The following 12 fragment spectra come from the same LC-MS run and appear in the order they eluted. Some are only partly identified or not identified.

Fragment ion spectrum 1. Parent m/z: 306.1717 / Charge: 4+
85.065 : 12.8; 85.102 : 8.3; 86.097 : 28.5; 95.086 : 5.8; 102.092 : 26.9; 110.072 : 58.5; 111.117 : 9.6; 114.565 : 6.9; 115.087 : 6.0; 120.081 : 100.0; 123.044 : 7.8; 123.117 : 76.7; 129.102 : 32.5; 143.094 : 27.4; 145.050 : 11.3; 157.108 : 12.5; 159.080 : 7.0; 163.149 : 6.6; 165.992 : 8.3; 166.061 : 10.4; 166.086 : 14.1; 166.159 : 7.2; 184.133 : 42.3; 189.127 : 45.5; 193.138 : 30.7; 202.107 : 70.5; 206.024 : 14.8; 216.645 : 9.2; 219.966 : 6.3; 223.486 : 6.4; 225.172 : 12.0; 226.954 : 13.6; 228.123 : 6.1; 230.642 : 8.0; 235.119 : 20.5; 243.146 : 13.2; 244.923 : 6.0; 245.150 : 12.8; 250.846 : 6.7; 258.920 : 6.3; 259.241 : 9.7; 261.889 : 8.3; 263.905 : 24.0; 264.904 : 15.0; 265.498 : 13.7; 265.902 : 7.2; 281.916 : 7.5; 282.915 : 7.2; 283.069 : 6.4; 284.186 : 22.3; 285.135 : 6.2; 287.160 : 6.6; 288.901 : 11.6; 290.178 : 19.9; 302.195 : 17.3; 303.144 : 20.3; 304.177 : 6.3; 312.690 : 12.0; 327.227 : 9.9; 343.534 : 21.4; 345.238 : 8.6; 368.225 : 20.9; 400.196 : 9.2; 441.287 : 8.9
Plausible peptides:
1) RRFFKSPHF, 99%
Calculated monoisotopic mass: 1220.6567 Da
Precursor error: +0.8 ppm
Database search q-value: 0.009
Protein: Protein DENND6B (DENND6B, Q8NEG7)
Residues the ladder does not order: none
Annotation: 110.07 = imm(H); 120.08 = imm(F); 157.11 = b2^2+; 166.09 = y1; 228.12 = y7^4+; 230.64 = b3^2+; 285.14 = y2-H2O; 303.14 = y2; 304.18 = b4^2+; 368.23 = b5^2+; 400.20 = y3

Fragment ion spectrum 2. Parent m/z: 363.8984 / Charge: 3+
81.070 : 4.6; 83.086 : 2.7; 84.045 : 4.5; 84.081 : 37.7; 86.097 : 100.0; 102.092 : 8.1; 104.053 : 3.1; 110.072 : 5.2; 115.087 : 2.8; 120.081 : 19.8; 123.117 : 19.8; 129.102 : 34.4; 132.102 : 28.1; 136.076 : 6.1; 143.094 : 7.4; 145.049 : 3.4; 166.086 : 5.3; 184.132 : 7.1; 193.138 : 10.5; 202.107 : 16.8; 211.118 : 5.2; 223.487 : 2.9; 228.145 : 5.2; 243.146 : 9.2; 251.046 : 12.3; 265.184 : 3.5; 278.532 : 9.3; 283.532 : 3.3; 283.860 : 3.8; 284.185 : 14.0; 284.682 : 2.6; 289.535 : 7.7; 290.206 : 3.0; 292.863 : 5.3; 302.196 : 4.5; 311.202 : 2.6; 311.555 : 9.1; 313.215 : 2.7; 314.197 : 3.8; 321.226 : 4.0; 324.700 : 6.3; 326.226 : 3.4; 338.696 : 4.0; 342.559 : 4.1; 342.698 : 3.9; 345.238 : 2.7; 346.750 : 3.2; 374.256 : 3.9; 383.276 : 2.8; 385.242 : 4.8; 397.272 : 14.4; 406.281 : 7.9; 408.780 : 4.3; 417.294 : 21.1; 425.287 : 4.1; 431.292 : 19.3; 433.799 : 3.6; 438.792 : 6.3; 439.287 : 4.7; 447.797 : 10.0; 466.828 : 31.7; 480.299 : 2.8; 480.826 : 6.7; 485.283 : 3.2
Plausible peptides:
1) ARLKKLM(+15.99)TI, 90%
Calculated monoisotopic mass: 1088.6740 Da
Precursor error: -0.6 ppm
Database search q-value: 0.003
Protein: Signal recognition particle subunit SRP54 (SRP54, P61011)
Residues the ladder does not order: A1-R2, L3-T8
Annotation: 84.08 = imm(K-NH3); 86.10 = imm(L/I); 104.05 = imm(M); 132.10 = y1; 211.12 = b2-NH3; 228.15 = b2; 290.21 = b5-H2O^2+; 346.75 = b6-H2O^2+

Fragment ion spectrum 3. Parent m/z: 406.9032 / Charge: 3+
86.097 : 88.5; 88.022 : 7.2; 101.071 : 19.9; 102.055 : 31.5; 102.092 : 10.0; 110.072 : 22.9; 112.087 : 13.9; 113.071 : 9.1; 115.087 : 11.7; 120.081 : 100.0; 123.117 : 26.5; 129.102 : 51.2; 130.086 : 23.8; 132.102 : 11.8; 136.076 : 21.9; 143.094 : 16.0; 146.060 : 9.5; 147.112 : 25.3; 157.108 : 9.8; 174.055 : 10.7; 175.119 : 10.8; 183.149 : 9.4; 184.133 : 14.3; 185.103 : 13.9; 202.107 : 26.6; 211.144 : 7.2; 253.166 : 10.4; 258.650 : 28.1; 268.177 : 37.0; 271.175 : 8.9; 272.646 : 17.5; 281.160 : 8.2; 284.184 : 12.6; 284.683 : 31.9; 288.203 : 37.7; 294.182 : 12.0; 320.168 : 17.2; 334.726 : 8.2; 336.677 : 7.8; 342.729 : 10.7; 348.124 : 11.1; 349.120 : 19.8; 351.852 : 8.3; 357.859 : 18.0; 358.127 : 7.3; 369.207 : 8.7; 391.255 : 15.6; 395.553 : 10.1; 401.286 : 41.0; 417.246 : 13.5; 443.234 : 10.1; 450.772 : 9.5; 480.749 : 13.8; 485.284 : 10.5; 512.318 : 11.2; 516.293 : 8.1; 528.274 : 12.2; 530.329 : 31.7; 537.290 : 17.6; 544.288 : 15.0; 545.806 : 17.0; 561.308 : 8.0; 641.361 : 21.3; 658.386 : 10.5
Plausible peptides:
1) KRFEQELRL, 99%
Calculated monoisotopic mass: 1217.6881 Da
Precursor error: -0.2 ppm
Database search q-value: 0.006
Protein: Laminin subunit alpha-5 (LAMA5, O15230)
Residues the ladder does not order: R2-E4
Annotation: 86.10 = imm(L/I); 101.07 = imm(Q); 102.06 = imm(E); 112.09 = imm(R-NH3); 120.08 = imm(F); 132.10 = y1; 268.18 = b2-NH3; 271.18 = y2-NH3; 272.65 = b4-NH3^2+; 281.16 = b4^2+; 288.20 = y2; 336.68 = b5-NH3^2+; 401.29 = y3; 512.32 = y4-H2O; 530.33 = y4; 537.29 = y8-NH3^2+; 545.81 = y8^2+; 561.31 = b4; 641.36 = y5-NH3; 658.39 = y5

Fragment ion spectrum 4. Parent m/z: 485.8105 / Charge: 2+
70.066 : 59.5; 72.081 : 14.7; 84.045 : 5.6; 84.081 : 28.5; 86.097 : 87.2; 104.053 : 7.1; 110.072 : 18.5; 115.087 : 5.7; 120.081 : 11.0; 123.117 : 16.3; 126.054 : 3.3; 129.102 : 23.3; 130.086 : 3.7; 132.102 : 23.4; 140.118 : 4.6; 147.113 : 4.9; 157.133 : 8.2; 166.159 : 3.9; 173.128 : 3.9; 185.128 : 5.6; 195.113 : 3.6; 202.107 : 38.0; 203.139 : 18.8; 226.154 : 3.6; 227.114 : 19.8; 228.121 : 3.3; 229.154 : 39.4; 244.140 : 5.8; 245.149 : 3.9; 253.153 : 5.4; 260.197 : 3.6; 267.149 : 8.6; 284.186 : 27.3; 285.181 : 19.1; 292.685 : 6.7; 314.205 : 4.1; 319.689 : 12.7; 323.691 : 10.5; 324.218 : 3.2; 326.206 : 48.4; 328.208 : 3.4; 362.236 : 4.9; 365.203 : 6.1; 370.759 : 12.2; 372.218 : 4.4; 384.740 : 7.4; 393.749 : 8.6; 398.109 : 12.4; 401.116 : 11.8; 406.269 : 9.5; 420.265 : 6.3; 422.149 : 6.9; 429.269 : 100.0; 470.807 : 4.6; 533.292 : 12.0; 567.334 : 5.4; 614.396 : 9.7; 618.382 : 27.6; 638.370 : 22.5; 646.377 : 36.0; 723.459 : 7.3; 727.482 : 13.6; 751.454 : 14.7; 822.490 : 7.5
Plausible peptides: unknown

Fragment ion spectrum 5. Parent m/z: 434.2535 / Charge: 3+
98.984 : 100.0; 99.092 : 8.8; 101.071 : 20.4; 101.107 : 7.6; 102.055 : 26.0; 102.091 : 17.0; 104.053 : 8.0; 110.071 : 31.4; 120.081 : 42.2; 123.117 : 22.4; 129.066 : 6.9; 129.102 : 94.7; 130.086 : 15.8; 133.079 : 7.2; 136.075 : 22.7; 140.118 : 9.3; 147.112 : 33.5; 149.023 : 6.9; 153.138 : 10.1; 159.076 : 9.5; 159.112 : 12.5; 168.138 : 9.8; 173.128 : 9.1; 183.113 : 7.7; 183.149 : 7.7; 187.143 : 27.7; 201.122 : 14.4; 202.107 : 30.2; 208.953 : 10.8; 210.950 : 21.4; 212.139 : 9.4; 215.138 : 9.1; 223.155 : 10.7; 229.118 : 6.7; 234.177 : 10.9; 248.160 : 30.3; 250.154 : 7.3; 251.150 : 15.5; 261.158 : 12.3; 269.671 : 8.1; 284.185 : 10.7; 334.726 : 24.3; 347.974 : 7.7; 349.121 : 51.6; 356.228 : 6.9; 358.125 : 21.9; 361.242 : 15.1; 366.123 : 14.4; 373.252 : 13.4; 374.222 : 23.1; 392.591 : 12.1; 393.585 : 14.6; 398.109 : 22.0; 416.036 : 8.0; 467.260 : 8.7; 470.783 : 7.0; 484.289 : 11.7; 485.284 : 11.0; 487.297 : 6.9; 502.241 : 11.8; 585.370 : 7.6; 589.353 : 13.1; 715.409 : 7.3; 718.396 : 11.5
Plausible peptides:
1) KVQQVEDLLTK, 90%
Calculated monoisotopic mass: 1299.7398 Da
Precursor error: -0.9 ppm
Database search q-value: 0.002
Protein: CDK5 regulatory subunit-associated protein 2 (CDK5RAP2, Q96SN8)
Residues the ladder does not order: K1-Q3, D7-L8
Annotation: 101.07 = imm(Q); 101.11 = a1; 102.06 = imm(E); 129.10 = y1-H2O; 130.09 = y1-NH3; 147.11 = y1; 248.16 = y2; 356.23 = b3; 361.24 = y3; 467.26 = b4-NH3; 484.29 = b4; 589.35 = y5; 718.40 = y6

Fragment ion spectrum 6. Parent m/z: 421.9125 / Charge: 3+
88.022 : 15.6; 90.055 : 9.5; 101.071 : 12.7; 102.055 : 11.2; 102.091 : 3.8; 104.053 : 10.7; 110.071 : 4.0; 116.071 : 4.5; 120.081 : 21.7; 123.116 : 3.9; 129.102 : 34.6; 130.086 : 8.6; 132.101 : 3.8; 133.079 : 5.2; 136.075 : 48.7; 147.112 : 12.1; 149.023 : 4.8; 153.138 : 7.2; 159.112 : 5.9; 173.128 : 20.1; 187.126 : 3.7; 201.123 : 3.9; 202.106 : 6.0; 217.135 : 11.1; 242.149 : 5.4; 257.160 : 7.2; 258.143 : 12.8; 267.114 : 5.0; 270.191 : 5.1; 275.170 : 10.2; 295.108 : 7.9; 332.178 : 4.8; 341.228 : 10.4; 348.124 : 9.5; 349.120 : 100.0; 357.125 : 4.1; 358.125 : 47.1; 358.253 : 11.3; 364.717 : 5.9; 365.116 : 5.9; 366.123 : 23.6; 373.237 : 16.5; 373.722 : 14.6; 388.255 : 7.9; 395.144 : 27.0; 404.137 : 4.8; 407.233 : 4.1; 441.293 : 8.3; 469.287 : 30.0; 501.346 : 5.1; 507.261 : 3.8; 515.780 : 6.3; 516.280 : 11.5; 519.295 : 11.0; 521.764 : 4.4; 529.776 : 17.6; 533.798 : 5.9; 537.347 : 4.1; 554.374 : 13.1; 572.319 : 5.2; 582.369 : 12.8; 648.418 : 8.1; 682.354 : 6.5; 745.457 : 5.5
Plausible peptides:
1) RIAQLYMIQK, 99%
Calculated monoisotopic mass: 1262.7169 Da
Precursor error: -1.0 ppm
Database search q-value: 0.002
Protein: Membrane-associated phosphatidylinositol transfer protein 2 (PITPNM2, Q9BZ72)
Residues the ladder does not order: R1-I2
Annotation: 101.07 = imm(Q); 104.05 = imm(M); 129.10 = y1-H2O; 130.09 = y1-NH3; 136.08 = imm(Y); 147.11 = y1; 257.16 = y2-H2O; 258.14 = y2-NH3; 270.19 = b2; 275.17 = y2; 332.18 = y8^3+; 341.23 = b3; 388.26 = y3; 441.29 = a4; 469.29 = b4; 519.30 = y4; 554.37 = a5; 582.37 = b5; 682.35 = y5

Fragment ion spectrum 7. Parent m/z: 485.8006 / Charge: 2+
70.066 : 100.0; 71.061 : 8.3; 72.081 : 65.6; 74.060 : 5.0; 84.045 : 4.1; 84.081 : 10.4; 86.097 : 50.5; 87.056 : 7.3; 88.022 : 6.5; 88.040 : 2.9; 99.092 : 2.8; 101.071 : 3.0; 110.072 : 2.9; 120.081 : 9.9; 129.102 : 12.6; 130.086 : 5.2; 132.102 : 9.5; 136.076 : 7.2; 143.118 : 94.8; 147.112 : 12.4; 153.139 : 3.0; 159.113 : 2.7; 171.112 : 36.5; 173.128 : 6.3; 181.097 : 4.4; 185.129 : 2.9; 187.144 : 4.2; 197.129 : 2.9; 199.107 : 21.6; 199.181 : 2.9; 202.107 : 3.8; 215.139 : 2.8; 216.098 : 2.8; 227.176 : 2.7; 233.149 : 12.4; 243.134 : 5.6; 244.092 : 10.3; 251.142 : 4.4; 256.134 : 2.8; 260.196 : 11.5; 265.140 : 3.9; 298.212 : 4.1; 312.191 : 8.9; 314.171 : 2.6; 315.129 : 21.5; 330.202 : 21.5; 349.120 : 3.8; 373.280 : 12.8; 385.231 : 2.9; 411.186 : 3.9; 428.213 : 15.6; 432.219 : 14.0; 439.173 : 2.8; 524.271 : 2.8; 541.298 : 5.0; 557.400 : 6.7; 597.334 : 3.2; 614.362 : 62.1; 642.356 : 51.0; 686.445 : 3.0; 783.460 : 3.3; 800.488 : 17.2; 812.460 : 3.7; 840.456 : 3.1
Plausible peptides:
1) AVNEAILLK, 99%
Calculated monoisotopic mass: 969.5859 Da
Precursor error: +0.8 ppm
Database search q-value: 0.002
Protein: Fanconi anemia group C protein (FANCC, Q00597)
Residues the ladder does not order: A1-V2, A5-I6
Annotation: 72.08 = imm(V); 84.05 = imm(E-H2O); 84.08 = imm(K-NH3); 86.10 = imm(L/I); 87.06 = imm(N); 129.10 = y1-H2O; 130.09 = y1-NH3; 143.12 = a2; 147.11 = y1; 171.11 = b2; 260.20 = y2; 298.21 = int. AIL; 314.17 = int. EAI; 315.13 = int. NEA; 373.28 = y3; 428.21 = int. NEAI; 557.40 = y5; 686.45 = y6; 783.46 = y7-NH3; 800.49 = y7

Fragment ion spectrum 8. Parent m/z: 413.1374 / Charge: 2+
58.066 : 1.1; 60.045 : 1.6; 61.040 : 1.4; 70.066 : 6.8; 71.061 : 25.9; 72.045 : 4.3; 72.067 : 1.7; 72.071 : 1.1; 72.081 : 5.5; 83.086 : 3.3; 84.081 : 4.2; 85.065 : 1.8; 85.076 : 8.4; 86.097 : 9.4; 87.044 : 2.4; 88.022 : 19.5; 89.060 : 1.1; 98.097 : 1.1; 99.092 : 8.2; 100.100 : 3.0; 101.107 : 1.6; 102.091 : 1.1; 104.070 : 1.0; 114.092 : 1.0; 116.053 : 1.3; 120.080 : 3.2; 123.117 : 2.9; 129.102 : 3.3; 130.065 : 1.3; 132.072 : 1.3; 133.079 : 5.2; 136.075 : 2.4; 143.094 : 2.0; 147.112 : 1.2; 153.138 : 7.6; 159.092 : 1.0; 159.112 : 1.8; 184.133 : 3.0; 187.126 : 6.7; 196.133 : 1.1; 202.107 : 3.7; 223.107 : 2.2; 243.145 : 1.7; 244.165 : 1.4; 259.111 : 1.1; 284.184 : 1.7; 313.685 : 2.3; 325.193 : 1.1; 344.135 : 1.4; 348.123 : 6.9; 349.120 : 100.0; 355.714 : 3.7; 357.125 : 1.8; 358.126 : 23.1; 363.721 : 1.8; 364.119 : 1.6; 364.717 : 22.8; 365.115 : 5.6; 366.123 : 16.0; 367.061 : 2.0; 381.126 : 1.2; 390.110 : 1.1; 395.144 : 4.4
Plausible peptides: no confident match

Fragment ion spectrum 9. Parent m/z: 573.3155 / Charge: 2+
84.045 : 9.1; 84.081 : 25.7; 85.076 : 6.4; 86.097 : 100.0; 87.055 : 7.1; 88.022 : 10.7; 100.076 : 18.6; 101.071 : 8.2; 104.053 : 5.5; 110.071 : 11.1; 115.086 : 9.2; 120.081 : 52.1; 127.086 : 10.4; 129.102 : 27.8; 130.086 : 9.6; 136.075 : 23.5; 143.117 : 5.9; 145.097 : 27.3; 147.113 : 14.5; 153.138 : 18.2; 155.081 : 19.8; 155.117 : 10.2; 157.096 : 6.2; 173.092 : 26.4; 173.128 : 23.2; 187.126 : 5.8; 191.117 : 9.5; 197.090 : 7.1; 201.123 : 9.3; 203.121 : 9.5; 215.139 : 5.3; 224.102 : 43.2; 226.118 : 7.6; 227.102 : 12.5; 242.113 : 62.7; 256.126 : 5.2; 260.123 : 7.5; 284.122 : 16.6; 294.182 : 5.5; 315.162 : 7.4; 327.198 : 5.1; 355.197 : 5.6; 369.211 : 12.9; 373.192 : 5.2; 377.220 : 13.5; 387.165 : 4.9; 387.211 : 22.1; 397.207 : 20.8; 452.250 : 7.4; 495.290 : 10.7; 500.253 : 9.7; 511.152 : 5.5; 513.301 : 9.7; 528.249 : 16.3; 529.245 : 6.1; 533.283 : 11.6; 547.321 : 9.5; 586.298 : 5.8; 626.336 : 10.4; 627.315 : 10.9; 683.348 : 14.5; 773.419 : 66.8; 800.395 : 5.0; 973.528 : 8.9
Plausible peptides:
1) ATSLPEGIMVK, 99%
Calculated monoisotopic mass: 1144.6162 Da
Precursor error: +0.2 ppm
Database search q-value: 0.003
Protein: (E3-independent) E2 ubiquitin-conjugating enzyme (UBE2O, Q9C0C9)
Residues the ladder does not order: A1-T2, P5-E6, G7-I8, M9-V10
Annotation: 84.05 = imm(E-H2O); 84.08 = imm(K-NH3); 86.10 = imm(L/I); 104.05 = imm(M); 129.10 = y1-H2O; 130.09 = y1-NH3; 145.10 = a2; 147.11 = y1; 155.08 = b2-H2O; 173.09 = b2; 173.13 = int. SL-CO; 201.12 = int. SL; 227.10 = int. PE; 242.11 = b3-H2O; 260.12 = b3; 284.12 = int. PEG; 355.20 = b4-H2O; 377.22 = y3; 387.21 = y7^2+; 397.21 = int. LPEG; 452.25 = b5-H2O; 528.25 = int. PEGIM; 529.25 = int. PEGIM 13C; 547.32 = y5; 627.32 = int. PEGIMV; 773.42 = y7; 973.53 = y9

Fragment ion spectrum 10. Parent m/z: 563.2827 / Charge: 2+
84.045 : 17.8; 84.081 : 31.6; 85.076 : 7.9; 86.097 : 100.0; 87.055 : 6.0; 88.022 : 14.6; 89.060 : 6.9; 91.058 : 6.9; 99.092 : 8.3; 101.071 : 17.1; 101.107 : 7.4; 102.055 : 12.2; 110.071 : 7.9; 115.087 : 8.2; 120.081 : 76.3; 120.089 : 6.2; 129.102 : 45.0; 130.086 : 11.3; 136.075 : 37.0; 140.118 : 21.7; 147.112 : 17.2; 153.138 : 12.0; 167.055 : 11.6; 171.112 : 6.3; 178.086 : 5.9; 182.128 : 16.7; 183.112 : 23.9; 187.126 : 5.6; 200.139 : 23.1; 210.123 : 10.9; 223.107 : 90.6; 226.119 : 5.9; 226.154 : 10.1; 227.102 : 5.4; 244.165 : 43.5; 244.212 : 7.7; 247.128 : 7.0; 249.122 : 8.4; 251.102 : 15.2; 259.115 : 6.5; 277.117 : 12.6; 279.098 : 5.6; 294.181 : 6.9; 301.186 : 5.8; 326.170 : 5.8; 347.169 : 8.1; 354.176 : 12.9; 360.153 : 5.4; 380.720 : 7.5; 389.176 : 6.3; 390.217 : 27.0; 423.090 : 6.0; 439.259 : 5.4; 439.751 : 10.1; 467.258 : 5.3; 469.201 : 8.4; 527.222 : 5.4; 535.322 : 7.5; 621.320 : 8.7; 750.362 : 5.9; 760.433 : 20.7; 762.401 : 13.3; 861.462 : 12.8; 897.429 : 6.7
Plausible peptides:
1) SYDPQQIFK, 90%
Calculated monoisotopic mass: 1124.5502 Da
Precursor error: +0.6 ppm
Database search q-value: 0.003
Protein: E3 ubiquitin-protein ligase TRAF7 (TRAF7, Q6Q0C0)
Residues the ladder does not order: S1-Y2, P4-Q5, Q6-I7
Annotation: 84.05 = imm(Q-NH3); 84.08 = imm(K-NH3); 86.10 = imm(L/I); 101.07 = imm(Q); 101.11 = imm(K); 120.08 = imm(F); 129.10 = y1-H2O; 130.09 = y1-NH3; 136.08 = imm(Y); 147.11 = y1; 223.11 = a2; 251.10 = b2; 294.18 = y2; 354.18 = int. PQQ; 380.72 = y6^2+; 467.26 = int. PQQI; 469.20 = int. DPQQ; 535.32 = y4; 760.43 = y6

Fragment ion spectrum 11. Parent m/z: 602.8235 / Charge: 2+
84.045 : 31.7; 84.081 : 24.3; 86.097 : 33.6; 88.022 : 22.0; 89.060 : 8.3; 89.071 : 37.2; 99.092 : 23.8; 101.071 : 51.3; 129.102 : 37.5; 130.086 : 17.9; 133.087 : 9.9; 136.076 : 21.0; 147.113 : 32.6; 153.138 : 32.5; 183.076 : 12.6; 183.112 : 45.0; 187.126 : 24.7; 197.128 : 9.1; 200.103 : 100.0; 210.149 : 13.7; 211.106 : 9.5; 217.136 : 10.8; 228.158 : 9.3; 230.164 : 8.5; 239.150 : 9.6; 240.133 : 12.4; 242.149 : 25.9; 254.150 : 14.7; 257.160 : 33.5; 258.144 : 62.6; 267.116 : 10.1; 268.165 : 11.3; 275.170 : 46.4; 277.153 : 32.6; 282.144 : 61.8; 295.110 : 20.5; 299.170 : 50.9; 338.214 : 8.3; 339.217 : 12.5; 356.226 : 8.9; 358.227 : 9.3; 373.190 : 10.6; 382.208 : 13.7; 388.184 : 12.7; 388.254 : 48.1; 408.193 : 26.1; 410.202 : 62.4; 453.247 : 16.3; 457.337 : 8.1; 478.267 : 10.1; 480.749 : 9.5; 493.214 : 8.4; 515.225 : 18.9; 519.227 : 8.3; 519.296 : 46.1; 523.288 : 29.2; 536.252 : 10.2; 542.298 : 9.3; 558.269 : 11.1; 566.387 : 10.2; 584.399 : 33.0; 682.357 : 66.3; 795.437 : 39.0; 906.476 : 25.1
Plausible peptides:
1) (-17.03)-QVAQLYMIQK, 99%
Calculated monoisotopic mass: 1203.6322 Da
Precursor error: +0.2 ppm
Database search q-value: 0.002
Protein: Membrane-associated phosphatidylinositol transfer protein 1 (PITPNM1, O00562)
Residues the ladder does not order: Q1-V2
Annotation: 84.05 = a1; 84.08 = imm(K-NH3); 86.10 = imm(L/I); 101.07 = imm(Q); 129.10 = y1-H2O; 130.09 = y1-NH3; 136.08 = imm(Y); 147.11 = y1; 183.11 = a2; 200.10 = int. AQ; 211.11 = b2; 242.15 = int. QL; 254.15 = a3; 257.16 = y2-H2O; 258.14 = y2-NH3; 267.12 = int. YM-CO; 275.17 = y2; 277.15 = int. LY; 282.14 = b3; 295.11 = int. YM; 299.17 = int. VAQ; 373.19 = int. MIQ; 382.21 = a4; 388.25 = y3; 408.19 = int. LYM; 410.20 = b4; 519.30 = y4; 523.29 = b5; 536.25 = int. QLYM; 682.36 = y5; 795.44 = y6; 906.48 = y7-NH3

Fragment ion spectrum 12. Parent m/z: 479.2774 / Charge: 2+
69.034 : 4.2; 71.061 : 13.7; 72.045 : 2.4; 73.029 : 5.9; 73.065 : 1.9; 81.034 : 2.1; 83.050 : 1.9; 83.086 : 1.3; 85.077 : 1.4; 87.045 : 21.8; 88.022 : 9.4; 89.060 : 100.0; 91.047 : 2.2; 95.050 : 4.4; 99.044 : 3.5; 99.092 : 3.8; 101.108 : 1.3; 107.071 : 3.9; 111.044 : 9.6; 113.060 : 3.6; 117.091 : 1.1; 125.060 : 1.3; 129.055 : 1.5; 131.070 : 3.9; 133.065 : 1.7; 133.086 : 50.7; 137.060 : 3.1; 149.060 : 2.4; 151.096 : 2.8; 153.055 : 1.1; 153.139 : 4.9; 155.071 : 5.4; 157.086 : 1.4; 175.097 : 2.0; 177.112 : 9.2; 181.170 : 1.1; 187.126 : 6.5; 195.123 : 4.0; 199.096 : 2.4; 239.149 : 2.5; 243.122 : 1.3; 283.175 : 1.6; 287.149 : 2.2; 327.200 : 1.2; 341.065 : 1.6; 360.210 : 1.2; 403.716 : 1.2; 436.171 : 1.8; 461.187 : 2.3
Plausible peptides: unidentified

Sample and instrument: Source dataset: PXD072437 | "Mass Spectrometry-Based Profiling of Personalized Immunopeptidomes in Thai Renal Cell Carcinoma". Species sampled: Homo sapiens. Conditions of this sample: material: kidney tumour tissue; clinical group: renal cell carcinoma; extract: HLA class I immunopeptides (W6/32 immunoprecipitation); fraction: 3. No digest: the peptides were measured without adding a protease. Which instrument? Q Exactive HF.